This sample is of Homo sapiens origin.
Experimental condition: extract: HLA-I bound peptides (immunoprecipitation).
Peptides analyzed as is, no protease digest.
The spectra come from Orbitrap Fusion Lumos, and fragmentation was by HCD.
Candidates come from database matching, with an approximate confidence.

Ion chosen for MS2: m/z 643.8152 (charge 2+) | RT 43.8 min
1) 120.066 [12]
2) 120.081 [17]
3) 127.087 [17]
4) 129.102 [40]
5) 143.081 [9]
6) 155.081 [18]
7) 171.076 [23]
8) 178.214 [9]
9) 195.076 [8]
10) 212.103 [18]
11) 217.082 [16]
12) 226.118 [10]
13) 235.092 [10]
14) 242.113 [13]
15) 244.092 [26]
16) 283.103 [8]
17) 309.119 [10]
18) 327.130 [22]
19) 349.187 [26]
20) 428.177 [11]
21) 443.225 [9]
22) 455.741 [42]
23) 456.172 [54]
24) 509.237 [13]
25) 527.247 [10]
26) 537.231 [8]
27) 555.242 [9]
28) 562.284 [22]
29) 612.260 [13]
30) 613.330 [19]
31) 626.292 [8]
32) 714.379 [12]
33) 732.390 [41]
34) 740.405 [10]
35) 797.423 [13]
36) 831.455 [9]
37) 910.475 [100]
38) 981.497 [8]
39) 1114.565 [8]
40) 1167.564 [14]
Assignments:
| m/z | ion |
|---|---|
| 120.066 | y(1) |
| 235.092 | y(2) |
| 562.284 | y(5) |
| 732.390 | y(7) |
| 831.455 | y(8) |
| 327.130 | b(3) |
| 456.172 | b(4) |
| 555.242 | b(5) |
| 612.260 | b(6) |
| 981.497 | b(9) |
| 1167.564 | b(11) |
| 217.082 | y(2)-H2O |
| 714.379 | y(7)-H2O |
| 195.076 | b(2)-H2O |
| 309.119 | b(3)-H2O |
| 537.231 | b(5)-H2O |
| 428.177 | a(4) |
| 527.247 | a(5) |
| 443.225 | int(KQAD) |
Interpretation: [Gln->pyro-Glu]-QTNEVGLKQADT - firm, 99%
Formula: C53H87N15O22
Theoretical neutral mass: 1285.6150 Da
Backbone bonds with an ion: 8 of 11
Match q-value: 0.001
Protein match: Carbamoyl-phosphate synthase [ammonia], mitochondrial (CPS1, P31327)
Residues: 470-481
Species: Homo sapiens
Precursor neutral mass: 1285.616 Da